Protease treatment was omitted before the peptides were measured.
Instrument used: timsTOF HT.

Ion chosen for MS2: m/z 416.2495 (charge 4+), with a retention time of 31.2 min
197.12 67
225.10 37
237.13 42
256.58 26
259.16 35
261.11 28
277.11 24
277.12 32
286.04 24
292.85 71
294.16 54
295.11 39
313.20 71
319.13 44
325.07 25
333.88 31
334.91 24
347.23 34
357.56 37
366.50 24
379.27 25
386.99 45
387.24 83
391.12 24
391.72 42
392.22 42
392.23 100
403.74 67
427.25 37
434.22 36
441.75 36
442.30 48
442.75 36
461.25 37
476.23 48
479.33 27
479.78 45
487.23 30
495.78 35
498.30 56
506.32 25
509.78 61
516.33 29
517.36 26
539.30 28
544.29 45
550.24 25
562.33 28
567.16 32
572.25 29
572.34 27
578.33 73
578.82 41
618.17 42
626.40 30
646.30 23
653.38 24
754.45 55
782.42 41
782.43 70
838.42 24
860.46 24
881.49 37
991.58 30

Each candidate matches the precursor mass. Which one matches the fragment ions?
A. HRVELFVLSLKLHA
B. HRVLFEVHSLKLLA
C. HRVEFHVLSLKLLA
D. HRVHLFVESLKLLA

Candidate B. The b and y ions that match come to 5 for A, 8 for B, 3 for C and 4 for D.

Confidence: 99%
Peak labels: 782.43 [b6]; 197.12 [b3++]; 509.78 [b8++]; 754.45 [y13-NH3++]; 294.16 [b2]; 544.29 [b9-H2O++]; 391.72 [b6++]; 392.22 [b6++ isotope]; 881.49 [b7]; 991.58 [y9-H2O]; 506.32 [b4]; 653.38 [b5]